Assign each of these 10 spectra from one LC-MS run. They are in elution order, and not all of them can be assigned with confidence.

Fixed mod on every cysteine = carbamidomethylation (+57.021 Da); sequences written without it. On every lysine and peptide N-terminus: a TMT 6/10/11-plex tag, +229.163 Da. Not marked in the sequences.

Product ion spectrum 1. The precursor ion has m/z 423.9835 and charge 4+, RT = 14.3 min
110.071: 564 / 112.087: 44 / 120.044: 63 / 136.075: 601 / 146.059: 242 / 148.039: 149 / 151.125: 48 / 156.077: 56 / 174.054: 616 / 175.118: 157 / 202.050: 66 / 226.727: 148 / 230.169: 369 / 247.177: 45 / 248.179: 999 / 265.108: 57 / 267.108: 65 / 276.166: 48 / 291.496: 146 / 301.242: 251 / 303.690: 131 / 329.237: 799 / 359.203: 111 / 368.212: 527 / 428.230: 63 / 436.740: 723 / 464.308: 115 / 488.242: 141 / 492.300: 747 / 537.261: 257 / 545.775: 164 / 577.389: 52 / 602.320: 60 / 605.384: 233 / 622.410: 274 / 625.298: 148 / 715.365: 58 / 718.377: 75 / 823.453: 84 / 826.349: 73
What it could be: unassigned

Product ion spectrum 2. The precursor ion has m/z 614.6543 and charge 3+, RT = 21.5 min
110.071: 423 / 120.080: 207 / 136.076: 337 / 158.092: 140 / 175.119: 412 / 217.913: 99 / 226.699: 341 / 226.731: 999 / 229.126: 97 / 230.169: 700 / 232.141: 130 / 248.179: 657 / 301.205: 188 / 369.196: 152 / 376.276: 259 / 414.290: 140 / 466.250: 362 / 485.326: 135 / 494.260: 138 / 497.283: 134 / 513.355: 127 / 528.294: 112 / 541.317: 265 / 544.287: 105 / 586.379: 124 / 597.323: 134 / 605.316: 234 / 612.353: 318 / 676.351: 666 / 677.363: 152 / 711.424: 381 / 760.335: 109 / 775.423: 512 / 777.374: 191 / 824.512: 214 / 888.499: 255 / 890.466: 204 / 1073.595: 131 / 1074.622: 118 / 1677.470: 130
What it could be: {"M[Oxidation]LDAVLLNM[Oxidation]NPHGR": 0.98}
Theoretical neutral mass: 1840.9491 Da; Matched intensity: 54%; Bond coverage: 8 of 13
Interpreted peaks: y1+ 175.119, y2+ 232.141, y3+ 369.196, y4+ 466.250, b3+ 605.316, b4+ 676.351, b5+ 775.423, b6+ 888.499, y1-NH3+ 158.092, y7-CH4SO+ 777.374, y8-CH4SO+ 890.466, b3-CH4SO+ 541.317, b4-CH4SO+ 612.353, b5-CH4SO+ 711.424, b6-CH4SO+ 824.512, Imm-H 110.071, intact tag 230.169, b4+ isotope 677.363

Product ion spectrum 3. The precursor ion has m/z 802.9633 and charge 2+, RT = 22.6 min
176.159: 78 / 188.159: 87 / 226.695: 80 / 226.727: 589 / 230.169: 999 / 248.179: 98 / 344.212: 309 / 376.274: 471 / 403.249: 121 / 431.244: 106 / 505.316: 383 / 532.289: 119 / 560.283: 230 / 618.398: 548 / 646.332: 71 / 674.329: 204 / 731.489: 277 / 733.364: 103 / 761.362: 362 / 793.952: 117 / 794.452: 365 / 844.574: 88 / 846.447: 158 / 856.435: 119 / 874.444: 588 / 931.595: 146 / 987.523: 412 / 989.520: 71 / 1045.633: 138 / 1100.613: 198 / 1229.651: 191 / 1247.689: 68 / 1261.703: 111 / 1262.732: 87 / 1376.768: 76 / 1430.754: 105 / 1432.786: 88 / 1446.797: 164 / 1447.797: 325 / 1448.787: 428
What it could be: {"NSESRLALEK": 0.30, "NSESRLAELK": 0.10}
Interpreted peaks for the leading candidate: y1+ 376.274, y2+ 505.316, y3+ 618.398, y7+ 1045.633, y9+ 1261.703, b1+ 344.212, b2+ 431.244, b3+ 560.283, b7+ 987.523, b8+ 1100.613, b9+ 1229.651, a2+ 403.249, a3+ 532.289, prec-H2O++ 793.952, prec-NH3++ 794.452, intact tag 230.169

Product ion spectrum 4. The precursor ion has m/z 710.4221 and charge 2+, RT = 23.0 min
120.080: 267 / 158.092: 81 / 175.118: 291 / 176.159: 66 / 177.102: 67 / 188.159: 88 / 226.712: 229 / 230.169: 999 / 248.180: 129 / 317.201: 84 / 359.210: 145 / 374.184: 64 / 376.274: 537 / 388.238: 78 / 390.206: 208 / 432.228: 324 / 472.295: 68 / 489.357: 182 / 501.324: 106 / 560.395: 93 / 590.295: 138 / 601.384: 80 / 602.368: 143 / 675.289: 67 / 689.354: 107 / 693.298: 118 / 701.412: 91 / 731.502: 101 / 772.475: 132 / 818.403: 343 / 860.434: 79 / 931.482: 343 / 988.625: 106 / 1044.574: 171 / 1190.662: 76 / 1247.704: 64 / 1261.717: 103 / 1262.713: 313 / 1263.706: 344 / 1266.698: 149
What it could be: {"SDGTVELIK": 0.98}
Theoretical neutral mass: 1418.8386 Da; Matched intensity: 46%; Bond coverage: 6 of 8
Interpreted peaks: y1+ 376.274, y2+ 489.357, y7+ 988.625, b1+ 317.201, b2+ 432.228, b4+ 590.295, b6+ 818.403, b7+ 931.482, b8+ 1044.574, prec-H2O++ 701.412, intact tag 230.169

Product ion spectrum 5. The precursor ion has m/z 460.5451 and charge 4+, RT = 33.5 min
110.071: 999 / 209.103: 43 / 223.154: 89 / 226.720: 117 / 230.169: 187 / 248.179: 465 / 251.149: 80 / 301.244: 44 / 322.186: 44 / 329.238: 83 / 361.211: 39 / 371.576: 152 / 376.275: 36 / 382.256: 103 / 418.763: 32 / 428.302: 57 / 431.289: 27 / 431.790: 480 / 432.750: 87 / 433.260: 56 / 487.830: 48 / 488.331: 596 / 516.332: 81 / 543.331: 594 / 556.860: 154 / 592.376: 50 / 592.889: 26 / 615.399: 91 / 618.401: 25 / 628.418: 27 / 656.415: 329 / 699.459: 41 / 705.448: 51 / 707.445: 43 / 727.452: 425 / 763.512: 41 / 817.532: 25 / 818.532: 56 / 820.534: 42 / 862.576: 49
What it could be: none found

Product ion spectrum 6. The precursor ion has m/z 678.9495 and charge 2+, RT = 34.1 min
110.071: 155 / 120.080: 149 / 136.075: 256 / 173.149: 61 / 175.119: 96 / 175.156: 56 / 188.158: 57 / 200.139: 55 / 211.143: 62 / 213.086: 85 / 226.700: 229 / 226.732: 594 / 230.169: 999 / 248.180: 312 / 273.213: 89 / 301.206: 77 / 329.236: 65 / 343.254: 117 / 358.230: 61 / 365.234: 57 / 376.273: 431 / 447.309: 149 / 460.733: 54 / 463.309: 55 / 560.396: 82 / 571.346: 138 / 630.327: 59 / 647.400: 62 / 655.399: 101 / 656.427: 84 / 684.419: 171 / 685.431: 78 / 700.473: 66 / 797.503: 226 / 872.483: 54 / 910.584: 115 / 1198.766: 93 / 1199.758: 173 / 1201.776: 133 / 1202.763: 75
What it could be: {"AGVNLLLAK": 0.95}
Theoretical neutral mass: 1355.8906 Da; Matched intensity: 42%; Bond coverage: 6 of 8
Interpreted peaks: y1+ 376.273, y2+ 447.309, y3+ 560.396, b1+ 301.206, b2+ 358.230, b5+ 684.419, b6+ 797.503, b7+ 910.584, a1+ 273.213, a5+ 656.427, intact tag 230.169, b5+ isotope 685.431

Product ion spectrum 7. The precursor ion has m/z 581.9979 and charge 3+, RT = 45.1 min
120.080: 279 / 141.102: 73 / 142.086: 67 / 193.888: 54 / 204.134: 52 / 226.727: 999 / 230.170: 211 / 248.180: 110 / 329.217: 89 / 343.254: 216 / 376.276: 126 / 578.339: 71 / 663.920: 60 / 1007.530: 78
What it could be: no reliable match

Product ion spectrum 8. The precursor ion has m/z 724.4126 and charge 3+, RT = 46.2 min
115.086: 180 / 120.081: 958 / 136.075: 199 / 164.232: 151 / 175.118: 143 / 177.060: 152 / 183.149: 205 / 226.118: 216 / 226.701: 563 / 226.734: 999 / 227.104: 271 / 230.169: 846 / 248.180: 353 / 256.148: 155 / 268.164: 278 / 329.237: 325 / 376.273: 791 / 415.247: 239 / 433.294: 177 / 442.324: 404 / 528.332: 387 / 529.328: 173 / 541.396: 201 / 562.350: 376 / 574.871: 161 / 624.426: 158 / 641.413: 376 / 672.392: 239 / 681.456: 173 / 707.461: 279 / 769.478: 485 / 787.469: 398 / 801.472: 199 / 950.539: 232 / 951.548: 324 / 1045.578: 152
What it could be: {"ANLIQFEPELPQWK": 0.95}
Theoretical neutral mass: 2170.2192 Da; Matched intensity: 42%; Bond coverage: 7 of 13
Interpreted peaks: y1+ 376.273, y2+ 562.350, b2+ 415.247, b3+ 528.332, b4+ 641.413, b5+ 769.478, b7+ 1045.578, y3-H2O+ 672.392, Imm-F 120.081, intact tag 230.169, b3+ isotope 529.328

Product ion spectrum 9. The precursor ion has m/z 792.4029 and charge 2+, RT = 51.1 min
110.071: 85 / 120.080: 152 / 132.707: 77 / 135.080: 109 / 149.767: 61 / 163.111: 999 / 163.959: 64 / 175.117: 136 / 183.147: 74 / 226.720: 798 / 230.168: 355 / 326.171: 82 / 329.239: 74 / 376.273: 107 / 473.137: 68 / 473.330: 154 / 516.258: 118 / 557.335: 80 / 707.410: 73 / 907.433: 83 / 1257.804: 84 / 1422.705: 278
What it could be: unidentified

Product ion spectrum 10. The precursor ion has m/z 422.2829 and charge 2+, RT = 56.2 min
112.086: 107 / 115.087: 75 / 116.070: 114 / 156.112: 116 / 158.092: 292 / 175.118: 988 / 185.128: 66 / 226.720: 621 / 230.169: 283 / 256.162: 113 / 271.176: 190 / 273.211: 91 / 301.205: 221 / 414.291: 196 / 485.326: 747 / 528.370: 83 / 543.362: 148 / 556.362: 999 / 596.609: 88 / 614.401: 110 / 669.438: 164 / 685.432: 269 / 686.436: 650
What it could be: no peptide assigned

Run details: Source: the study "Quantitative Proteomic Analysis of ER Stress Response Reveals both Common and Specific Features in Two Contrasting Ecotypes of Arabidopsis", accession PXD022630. Material from Arabidopsis thaliana was analysed. Sample conditions: material: whole seedlings. Enzyme: trypsin. Instrument: Q Exactive (fragmentation by HCD).